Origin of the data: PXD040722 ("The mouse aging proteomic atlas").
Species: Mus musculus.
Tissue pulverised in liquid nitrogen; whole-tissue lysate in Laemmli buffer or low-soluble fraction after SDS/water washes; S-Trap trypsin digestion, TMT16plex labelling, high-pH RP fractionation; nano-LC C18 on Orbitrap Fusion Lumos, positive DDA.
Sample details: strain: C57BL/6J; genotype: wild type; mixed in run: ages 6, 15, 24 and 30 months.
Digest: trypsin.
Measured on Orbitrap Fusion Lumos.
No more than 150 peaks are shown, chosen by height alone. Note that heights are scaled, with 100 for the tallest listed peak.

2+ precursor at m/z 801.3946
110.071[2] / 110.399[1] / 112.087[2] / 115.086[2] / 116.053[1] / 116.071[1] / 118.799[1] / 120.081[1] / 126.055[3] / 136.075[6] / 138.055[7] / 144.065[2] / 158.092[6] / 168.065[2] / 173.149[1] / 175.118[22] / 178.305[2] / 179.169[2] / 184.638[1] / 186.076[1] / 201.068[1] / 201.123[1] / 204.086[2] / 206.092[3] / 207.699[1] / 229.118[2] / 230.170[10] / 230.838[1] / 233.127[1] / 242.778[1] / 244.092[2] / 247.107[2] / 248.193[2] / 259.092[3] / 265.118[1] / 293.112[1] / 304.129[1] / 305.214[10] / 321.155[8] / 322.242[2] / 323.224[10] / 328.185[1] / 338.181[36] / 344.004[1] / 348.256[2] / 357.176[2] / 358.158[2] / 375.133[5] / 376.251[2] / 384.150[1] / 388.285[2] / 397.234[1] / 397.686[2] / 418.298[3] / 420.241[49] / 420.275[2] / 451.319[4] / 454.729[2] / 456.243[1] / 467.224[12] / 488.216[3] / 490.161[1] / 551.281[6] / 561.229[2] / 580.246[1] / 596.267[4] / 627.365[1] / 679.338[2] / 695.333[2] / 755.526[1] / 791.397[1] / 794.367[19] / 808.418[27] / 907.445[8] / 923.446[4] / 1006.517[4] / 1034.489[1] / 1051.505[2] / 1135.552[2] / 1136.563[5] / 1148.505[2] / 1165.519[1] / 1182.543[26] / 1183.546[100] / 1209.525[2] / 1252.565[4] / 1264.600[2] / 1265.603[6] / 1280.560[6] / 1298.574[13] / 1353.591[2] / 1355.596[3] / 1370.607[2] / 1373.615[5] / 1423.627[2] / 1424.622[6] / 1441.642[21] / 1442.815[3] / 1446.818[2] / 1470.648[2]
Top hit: [TMTpro]-N[Deamidated]MQDLVEEYR (almost certain)
Modified residues: a TMTpro tag on the N-terminus and deamidation on N1 | Chemical formula: C62[13C]7H109N15[15N]2O24S | Precursor error: +1.2 ppm | Backbone bonds with an ion: 9 of 9 | Source protein: Keratin, type II cytoskeletal 1 (Krt1, P04104) | Taxon: Mus musculus | Neutral mass: 1600.775 Da | Order taken from the database: none
Assignments: y1 (175.12), y2 (338.18), y3 (467.22), y4 (596.27), y5 (695.33), y6 (808.42), y7 (923.45), y8 (1051.51), y9 (1182.54), b1 (420.24), b2 (551.28), b3 (679.34), b4 (794.37), b5 (907.45), b6 (1006.52), b7 (1135.55), b8 (1264.60), y1-NH3 (158.09), y2-NH3 (321.16), y6-NH3 (791.40), y9-NH3 (1165.52), int(DL-CO) (201.12), int(DL) (229.12), int(QD) (244.09), int(EE) (259.09), int(EY-CO) (265.12), int(EY) (293.11), int(DLV) (328.19), int(QDL) (357.18), int(VEE) (358.16), int(MQD) (375.13), int(QDLV) (456.24), int(MQDL) (488.22), imm. R-NH3 (112.09), imm. Y (136.08), intact tag (305.21)